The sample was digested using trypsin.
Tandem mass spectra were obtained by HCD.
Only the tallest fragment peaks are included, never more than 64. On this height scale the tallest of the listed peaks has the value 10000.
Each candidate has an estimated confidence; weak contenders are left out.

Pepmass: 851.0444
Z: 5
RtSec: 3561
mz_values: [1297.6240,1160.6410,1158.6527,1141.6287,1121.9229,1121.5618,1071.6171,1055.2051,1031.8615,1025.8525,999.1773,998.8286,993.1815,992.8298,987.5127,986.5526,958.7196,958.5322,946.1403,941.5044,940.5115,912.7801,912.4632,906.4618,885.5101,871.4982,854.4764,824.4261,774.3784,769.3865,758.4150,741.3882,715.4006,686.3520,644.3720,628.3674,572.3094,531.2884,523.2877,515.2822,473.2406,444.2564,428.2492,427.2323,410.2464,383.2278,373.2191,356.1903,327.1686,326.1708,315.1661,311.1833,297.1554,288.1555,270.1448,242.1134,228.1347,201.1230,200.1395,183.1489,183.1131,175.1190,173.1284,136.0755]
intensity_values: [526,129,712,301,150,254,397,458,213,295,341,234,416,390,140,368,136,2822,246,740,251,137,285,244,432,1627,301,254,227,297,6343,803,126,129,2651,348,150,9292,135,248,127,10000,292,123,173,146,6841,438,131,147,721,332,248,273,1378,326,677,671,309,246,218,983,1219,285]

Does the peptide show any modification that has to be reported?
No, there is none to report.

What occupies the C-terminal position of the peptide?
That is arginine (R).

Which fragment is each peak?
ion	m/z
y1+ +R	175.1190
y3+ +PT	373.2191
y4+ +A	444.2564
y5+ +S	531.2884
y6+ +L	644.3720
y7+ +N	758.4150
y8+ +I	871.4982
y9+ +S	958.5322
y10+ +I	1071.6171
y11+ +S	1158.6527
b3+ +LPD	326.1708
b4+ +F	473.2406
b5+ +V	572.3094
b6+ +N	686.3520
b11+	1297.6240
b21+++	824.4261
b23+++ +TY	912.4632
b24+++ +T	946.1403
b26+++ +GT	998.8286
b27+++ +V	1031.8615
y3-NH3+	356.1903
y4-NH3+	427.2323
y7-NH3+	741.3882
y8-NH3+	854.4764
y9-NH3+	941.5044
y11-NH3+	1141.6287
a2+	183.1489
TV-CO internal	173.1284
TV-H2O internal	183.1131
IN-CO internal	200.1395
TV internal	201.1230
IN internal	228.1347
APT internal	270.1448
TVS internal	288.1555
SIN-H2O internal	297.1554
SIN internal	315.1661
ISIN internal	428.2492
Y immonium	136.0755

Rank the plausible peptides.
1) LPDFVNPVHYDLHVKPLLEEDTYTGTVSISINLSAPTR [0.99]

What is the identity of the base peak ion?
m/z: 444.2564 | Ion: y4+ | Description: the last 4 residues (APTR), charge 1+

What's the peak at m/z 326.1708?
m/z 326.1708 is due to b3+, that is, the first 3 residues (LPD), charge 1+.

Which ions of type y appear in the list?
y1, y3, y4, y5, y6, y7, y8, y9, y10 and y11.

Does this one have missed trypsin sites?
None.